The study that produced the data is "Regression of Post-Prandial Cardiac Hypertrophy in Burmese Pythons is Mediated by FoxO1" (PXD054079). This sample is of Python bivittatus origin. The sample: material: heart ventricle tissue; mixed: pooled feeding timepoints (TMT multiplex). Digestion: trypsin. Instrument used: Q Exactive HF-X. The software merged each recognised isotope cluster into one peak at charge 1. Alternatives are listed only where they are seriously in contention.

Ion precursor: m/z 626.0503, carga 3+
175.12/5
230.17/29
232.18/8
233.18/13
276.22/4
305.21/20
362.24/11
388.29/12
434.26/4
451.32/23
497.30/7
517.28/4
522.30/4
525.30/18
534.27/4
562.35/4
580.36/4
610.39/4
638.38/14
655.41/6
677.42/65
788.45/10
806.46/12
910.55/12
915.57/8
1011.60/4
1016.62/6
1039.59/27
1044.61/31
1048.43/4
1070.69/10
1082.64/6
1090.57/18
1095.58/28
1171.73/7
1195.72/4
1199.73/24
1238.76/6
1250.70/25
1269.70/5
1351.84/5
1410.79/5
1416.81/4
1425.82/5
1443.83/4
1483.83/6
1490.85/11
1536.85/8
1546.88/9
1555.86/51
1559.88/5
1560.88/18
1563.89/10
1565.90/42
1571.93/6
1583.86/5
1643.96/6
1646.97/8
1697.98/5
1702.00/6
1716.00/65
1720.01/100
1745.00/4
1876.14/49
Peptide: [TMTpro]-GYLK[TMTpro]EPEK[TMTpro]
Match confidence: secure
Mods: a TMTpro tag on the N-terminus, a TMTpro tag on K4 and a TMTpro tag on K8
Chemical formula: C68[13C]21H145N13[15N]6O23
Theoretical neutral mass: 1875.1287 Da
Share of listed intensity explained: 32%
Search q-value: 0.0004
Protein's organism: Python bivittatus
Residues the ladder does not order: none
Identified fragments: 305.21 = intact tag, 362.24 = b1, 451.32 = y1, 497.30 = a2, 525.30 = b2, 562.35 = y2-H2O, 580.36 = y2, 610.39 = a3, 638.38 = b3, 677.42 = y3, 788.45 = y4-H2O, 806.46 = y4, 1070.69 = b4, 1171.73 = a5, 1199.73 = b5, 1238.76 = y5, 1351.84 = y6, 1425.82 = b7, 1876.14 = p